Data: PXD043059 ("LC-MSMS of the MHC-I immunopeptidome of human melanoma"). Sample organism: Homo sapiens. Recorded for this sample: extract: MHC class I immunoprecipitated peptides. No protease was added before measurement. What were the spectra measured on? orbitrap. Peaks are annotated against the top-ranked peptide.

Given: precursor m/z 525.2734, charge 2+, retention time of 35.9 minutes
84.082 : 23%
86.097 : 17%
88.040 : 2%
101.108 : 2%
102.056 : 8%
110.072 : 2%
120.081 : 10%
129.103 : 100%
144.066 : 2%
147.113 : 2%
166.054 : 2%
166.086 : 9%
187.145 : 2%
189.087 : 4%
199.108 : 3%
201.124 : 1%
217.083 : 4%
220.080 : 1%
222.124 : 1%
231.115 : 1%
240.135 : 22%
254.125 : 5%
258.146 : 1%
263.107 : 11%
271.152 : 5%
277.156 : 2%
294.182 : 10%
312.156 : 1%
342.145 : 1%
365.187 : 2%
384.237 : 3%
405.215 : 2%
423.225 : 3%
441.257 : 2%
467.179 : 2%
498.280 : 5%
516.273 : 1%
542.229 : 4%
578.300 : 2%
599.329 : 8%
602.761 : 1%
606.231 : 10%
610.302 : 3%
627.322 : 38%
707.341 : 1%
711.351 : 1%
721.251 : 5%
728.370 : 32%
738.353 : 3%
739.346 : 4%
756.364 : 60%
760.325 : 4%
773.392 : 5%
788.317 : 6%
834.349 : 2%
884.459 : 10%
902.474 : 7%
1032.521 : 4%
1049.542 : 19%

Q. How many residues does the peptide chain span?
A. The peptide is 9 residues long.

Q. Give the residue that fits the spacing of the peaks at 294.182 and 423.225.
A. The gap equals 129.043 and corresponds to glutamate (E), which has a residue mass of 129.043.

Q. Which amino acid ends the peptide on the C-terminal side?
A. Phenylalanine (F)

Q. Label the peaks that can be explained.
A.
166.09 y1 +F
294.18 y2 +K
423.23 y3 +E
271.15 b2 +NR
384.24 b3 +L
441.26 b4 +G
498.28 b5 +G
627.32 b6 +E
756.36 b7 +E
884.46 b8 +K
277.16 y2-NH3
405.22 y3-H2O
254.13 b2-NH3
738.35 b7-H2O
599.33 a6
728.37 a7
516.27 prec-H2O 2+
1049.54 prec
84.08 imm K-NH3
86.10 imm L/I
101.11 imm K
102.06 imm E
120.08 imm F

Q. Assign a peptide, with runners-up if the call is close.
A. NRLGGEEKF
Estimated probability: 0.99

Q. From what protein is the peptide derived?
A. HEAT repeat-containing protein 1 (HEATR1, Q9H583), residues 2029 to 2037.

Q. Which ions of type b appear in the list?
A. b2, b3, b4, b5, b6, b7 and b8.